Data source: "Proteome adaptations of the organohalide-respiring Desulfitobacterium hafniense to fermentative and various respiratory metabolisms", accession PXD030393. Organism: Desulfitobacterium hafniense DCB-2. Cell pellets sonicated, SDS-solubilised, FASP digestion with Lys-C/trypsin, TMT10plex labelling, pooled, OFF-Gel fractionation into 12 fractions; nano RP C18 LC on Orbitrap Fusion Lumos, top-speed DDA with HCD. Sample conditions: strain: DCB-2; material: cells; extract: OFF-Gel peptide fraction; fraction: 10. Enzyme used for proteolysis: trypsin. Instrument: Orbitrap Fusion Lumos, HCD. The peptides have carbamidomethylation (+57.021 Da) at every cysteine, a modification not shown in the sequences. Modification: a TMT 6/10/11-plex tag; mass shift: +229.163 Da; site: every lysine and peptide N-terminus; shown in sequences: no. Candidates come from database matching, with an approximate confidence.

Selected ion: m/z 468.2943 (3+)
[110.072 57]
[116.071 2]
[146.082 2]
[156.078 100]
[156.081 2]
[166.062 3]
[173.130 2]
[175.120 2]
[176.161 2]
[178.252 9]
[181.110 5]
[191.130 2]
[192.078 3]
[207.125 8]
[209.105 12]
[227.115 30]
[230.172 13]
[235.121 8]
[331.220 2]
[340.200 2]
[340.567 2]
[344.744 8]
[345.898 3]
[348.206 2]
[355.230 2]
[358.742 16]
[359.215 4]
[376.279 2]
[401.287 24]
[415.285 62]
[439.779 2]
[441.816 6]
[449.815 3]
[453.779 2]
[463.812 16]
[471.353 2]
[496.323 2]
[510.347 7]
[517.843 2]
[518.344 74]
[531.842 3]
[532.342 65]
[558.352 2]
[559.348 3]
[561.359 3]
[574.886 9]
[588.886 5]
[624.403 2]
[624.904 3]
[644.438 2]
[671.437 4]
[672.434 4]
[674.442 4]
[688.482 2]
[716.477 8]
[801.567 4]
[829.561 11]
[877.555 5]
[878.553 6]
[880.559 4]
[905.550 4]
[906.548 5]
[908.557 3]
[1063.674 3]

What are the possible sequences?
EKLPHIAH [99%]

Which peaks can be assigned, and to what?
imm. H 110.072, y1 156.078, internal PH-CO 207.125, y2-H2O 209.105, y2 227.115, tag ion 230.172, internal PH 235.121, a1 331.220, y3 340.200, internal LPH 348.206, b2++ 358.742, b1 359.215, b3++ 415.285, b4++ 463.812, internal KL 471.353, b5++ 532.342, b6++ 588.886, b7++ 624.403, a2 688.482, b2 716.477, a3 801.567, b3 829.561, b5 1063.674

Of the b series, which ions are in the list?
b1, b2, b3, b4, b5, b6 and b7.